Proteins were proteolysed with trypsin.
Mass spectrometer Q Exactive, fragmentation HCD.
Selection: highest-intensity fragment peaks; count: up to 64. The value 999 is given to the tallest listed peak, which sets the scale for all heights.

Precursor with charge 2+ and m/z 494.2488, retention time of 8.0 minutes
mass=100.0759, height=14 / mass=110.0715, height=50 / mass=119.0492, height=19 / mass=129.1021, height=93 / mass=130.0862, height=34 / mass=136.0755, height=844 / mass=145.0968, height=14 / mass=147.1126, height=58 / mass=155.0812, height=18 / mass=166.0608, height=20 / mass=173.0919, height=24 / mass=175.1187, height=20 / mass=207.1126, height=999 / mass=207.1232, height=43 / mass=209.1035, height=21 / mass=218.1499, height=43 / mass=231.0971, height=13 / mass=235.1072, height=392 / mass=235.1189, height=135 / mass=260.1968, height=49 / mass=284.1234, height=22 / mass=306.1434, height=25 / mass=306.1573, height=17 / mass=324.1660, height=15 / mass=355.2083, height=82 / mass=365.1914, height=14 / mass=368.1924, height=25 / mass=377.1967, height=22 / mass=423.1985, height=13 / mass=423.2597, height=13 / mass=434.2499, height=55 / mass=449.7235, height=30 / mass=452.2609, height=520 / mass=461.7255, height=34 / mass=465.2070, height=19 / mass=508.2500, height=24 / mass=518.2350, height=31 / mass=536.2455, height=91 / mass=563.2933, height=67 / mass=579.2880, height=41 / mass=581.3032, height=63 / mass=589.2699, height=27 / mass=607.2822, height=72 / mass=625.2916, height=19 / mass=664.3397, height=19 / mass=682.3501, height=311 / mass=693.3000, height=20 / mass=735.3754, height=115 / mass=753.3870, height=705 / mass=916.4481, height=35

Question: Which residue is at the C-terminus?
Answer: Residue: lysine (K).

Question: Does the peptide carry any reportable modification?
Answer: No, there is none to report.

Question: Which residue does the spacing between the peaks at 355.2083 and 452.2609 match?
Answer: Delta = 97.0526; match: proline (P) (residue mass 97.0528).

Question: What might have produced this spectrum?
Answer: AYATEPHAK [confident]

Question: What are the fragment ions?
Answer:
110.0715  imm(H)
129.1021  y1-H2O
130.0862  y1-NH3
136.0755  imm(Y)
145.0968  internal AT-CO
147.1126  y1
155.0812  internal AT-H2O
173.0919  internal AT
207.1126  a2
207.1232  internal PH-CO
209.1035  internal HA
218.1499  y2
231.0971  internal TE
235.1072  b2
235.1189  internal PH
306.1434  b3
306.1573  internal PHA
355.2083  y3
368.1924  y7-H2O^2
377.1967  y7^2
434.2499  y4-H2O
449.7235  y8-H2O^2
452.2609  y4
465.2070  internal TEPH
563.2933  y5-H2O
581.3032  y5
664.3397  y6-H2O
682.3501  y6
735.3754  y7-H2O
753.3870  y7
916.4481  y8